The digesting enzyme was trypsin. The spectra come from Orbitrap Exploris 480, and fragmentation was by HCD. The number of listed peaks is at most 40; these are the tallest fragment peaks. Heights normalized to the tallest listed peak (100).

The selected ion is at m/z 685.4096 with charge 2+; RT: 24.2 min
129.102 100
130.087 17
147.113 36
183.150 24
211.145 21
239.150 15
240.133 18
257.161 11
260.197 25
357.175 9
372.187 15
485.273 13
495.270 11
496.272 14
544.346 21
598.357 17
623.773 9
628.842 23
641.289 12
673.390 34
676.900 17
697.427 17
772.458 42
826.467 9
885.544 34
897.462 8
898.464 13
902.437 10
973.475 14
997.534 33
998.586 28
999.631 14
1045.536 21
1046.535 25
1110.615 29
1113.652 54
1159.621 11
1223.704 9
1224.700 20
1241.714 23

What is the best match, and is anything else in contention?
KQDLLVEGNIIK, secure

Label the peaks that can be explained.
m/z 129.10: y_1-H2O
m/z 1113.65: y_10
m/z 772.46: y_7
m/z 147.11: y_1
m/z 885.54: y_8
m/z 673.39: y_6
m/z 997.53: b_9
m/z 1110.62: b_10
m/z 260.20: y_2
m/z 1241.71: y_11
m/z 544.35: y_5
m/z 240.13: b_2-NH3
m/z 676.90: p-NH3(2+)
m/z 598.36: b_5
m/z 130.09: y_1-NH3
m/z 697.43: b_6
m/z 239.15: b_2-H2O
m/z 372.19: b_3
m/z 485.27: b_4
m/z 257.16: b_2
m/z 357.18: int. QDL
m/z 1223.70: b_11
m/z 826.47: b_7